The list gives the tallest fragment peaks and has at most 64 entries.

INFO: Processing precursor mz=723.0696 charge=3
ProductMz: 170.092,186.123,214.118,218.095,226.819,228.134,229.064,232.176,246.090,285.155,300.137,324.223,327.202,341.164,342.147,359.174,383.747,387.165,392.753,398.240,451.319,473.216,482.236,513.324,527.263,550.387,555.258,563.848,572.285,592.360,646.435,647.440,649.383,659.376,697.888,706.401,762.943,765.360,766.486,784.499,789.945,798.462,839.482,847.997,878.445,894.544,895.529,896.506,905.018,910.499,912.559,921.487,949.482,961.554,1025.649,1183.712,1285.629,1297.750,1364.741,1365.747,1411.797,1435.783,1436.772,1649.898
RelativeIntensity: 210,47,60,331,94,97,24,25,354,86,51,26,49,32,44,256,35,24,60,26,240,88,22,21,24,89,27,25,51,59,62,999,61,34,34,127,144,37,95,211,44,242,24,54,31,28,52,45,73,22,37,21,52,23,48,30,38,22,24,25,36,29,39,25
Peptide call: NMINVALNNGTLQHPVK(tmtpro)
Confidence: 0.99
Modifications: a TMTpro tag on K17; Calculated mass: 2166.1904 Da; Mass error: -1.6 ppm; Matched intensity: 83%; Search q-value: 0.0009; Order not fixed by the main ion series: N1-M2
Interpreted peaks:
- int(NV-CO), 186.123
- int(NV), 214.118
- a2+, 218.095
- int(IN), 228.134
- b2-NH3+, 229.064
- b2+, 246.090
- int(NVA), 285.155
- y3++, 324.223
- int(INV), 327.202
- b3-H2O+, 341.164
- b3-NH3+, 342.147
- b3+, 359.174
- y4++, 392.753
- int(INVA), 398.240
- y1+, 451.319
- b4+, 473.216
- y6++, 513.324
- y2+, 550.387
- b5-NH3+, 555.258
- y7++, 563.848
- b5+, 572.285
- y8++, 592.360
- y3+, 647.440
- y9++, 649.383
- y10-NH3++, 697.888
- y10++, 706.401
- y11++, 762.943
- y4-H2O+, 766.486
- y4+, 784.499
- y12-NH3++, 789.945
- y12++, 798.462
- y13-NH3++, 839.482
- y13++, 847.997
- y5-NH3+, 895.529
- y14-NH3++, 896.506
- y14++, 905.018
- y5+, 912.559
- y15++, 961.554
- y6+, 1025.649
- y8+, 1183.712
- y9+, 1297.750
- y10+, 1411.797

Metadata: The peptides result from digestion with trypsin. Acquisition was done on Orbitrap Fusion Lumos.